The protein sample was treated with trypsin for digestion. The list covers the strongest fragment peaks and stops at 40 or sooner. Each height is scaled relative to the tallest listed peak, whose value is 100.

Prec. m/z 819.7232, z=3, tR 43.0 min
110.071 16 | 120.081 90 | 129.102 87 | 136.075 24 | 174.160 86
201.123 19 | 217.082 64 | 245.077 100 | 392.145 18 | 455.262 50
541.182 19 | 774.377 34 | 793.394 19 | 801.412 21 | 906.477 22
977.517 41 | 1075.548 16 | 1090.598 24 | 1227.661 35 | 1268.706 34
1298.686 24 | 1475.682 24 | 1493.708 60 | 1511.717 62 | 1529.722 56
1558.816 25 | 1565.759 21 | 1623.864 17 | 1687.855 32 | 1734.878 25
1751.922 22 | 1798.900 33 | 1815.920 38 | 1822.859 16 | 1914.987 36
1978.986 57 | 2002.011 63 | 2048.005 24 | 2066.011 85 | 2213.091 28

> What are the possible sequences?
* DEFSYQEM(ox)IAHLALNSHPNPK | 0.99

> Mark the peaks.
{"110.071": "imm(H)", "120.081": "imm(F)", "129.102": "y1-H2O+", "136.075": "imm(Y)", "217.082": "a2+", "245.077": "b2+", "392.145": "b3+", "455.262": "y4+", "793.394": "y7+", "906.477": "y8+", "977.517": "y9+", "1090.598": "y10+", "1227.661": "y11+", "1298.686": "y12+", "1558.816": "y14+", "1623.864": "y15-CH4SO+", "1687.855": "y15+", "1751.922": "y16-CH4SO+", "1798.900": "y16-NH3+", "1815.920": "y16+", "1914.987": "y17-CH4SO+", "1978.986": "y17+", "2002.011": "y18-CH4SO+", "2048.005": "y18-H2O+", "2066.011": "y18+", "2213.091": "y19+"}

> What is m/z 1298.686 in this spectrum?
Ion y12+ is the peak at m/z 1298.686: the last 12 residues (AHLALNSHPNPK), charge 1+.